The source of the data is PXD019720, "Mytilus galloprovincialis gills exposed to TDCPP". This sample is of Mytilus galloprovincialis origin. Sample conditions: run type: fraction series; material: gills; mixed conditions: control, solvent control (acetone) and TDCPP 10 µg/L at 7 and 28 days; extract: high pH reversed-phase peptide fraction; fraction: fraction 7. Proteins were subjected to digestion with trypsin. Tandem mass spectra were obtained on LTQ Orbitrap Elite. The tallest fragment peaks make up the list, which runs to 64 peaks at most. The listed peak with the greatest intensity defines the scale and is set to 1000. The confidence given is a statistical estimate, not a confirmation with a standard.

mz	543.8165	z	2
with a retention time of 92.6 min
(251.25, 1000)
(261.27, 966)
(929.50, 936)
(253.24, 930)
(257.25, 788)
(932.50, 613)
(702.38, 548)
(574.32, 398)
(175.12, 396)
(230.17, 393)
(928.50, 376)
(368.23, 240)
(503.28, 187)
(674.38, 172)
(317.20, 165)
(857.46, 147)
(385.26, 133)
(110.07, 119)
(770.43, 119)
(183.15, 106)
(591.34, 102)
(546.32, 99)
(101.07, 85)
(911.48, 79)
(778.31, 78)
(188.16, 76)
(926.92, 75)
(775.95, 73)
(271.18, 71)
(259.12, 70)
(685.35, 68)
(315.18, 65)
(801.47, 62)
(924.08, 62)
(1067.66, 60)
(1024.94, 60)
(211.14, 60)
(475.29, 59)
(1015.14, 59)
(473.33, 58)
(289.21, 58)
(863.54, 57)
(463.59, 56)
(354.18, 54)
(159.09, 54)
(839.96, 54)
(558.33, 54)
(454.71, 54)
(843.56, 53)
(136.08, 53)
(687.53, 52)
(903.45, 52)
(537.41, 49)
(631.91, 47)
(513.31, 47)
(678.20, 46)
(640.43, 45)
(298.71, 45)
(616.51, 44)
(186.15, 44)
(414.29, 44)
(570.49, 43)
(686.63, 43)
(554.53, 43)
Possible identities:
#1 (+229.16)-SWAQPLR, probability 95%
Modifications: a TMT 6/10/11-plex tag on the N-terminus; Formula: C47[13C]4H80N13[15N]O12; Theoretical neutral mass: 1085.6185 Da; Mass error: -0.0 ppm; Matched intensity: 29%; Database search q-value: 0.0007; From protein: Nuclear protein MDM1 (MGAL_10B091164, A0A8B6FBF4); Organism: Mytilus galloprovincialis; Observed mass: 1085.618 Da; Order not shown by the fragments: P5-L6
Matched peaks: 101.07 -> imm. Q | 159.09 -> imm. W | 175.12 -> y1+ | 230.17 -> cleaved tag | 271.18 -> y2-NH3+ | 289.21 -> a1+ | 317.20 -> b1+ | 368.23 -> y3-NH3+ | 385.26 -> y3+ | 475.29 -> a2+ | 503.28 -> b2+ | 513.31 -> y4+ | 546.32 -> a3+ | 574.32 -> b3+ | 674.38 -> a4+ | 685.35 -> b4-NH3+ | 702.38 -> b4+ | 770.43 -> y6+